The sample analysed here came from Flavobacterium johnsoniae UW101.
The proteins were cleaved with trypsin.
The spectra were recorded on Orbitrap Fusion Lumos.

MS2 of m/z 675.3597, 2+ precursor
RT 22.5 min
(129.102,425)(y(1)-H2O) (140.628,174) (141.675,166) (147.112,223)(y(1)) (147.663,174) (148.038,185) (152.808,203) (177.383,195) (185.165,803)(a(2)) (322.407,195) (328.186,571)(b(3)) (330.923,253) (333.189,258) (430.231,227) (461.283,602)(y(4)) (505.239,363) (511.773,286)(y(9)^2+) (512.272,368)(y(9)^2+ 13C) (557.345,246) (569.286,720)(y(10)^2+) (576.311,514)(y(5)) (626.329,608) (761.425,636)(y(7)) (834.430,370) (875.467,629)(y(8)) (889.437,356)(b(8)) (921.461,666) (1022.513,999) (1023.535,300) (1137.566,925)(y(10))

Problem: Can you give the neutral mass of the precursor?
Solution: The value is 1348.705 Da, the product of (m/z − 1.00728) and 2.

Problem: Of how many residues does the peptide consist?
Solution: Peptide length = 12 residues.

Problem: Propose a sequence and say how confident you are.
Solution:
* VLDFNGKDTGRK	very high, 99%

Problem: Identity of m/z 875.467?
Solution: m/z 875.467, ion y(8), the last 8 residues (NGKDTGRK), charge 1+.

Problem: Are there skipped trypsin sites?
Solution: Missed cleavage count: 2; located after K7 and R11.

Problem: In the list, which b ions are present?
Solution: b3 and b8.

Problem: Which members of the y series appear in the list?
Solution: y1, y4, y5, y7, y8, y9 and y10.